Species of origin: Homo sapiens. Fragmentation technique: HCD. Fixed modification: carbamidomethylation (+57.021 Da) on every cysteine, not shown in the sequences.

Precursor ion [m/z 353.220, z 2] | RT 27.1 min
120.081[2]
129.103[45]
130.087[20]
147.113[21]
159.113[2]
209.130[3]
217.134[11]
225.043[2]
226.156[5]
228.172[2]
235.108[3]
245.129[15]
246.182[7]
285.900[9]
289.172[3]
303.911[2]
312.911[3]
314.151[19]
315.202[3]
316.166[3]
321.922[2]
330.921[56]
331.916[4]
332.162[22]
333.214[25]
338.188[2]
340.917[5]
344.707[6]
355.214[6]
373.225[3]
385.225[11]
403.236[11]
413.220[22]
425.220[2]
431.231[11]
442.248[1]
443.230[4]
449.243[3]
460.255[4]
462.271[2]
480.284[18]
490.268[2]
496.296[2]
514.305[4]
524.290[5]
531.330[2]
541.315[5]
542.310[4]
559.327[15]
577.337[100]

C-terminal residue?
K = lysine.

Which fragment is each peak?
147.113: y1 +K
246.182: y2 +V
333.214: y3 +S
480.284: y4 +F
577.337: y5 +P
289.172: y5(2+)
226.156: b2 +KP
373.225: b3 +F
460.255: b4 +S
559.327: b5 +V
129.103: y1-18
130.087: y1-17
228.172: y2-18
315.202: y3-18
462.271: y4-18
209.130: b2-17
355.214: b3-18
442.248: b4-18
443.230: b4-17
541.315: b5-18
531.330: a5
344.707: precursor-17(2+)
217.134: PF-28 internal
235.108: FS internal
245.129: PF internal
314.151: PFS-18 internal
332.162: PFS internal
431.231: PFSV internal
120.081: F immonium

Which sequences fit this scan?
KPFSVK [secure, 99%]

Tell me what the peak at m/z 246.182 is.
m/z 246.182, ion y2, the last 2 residues (VK), charge 1+.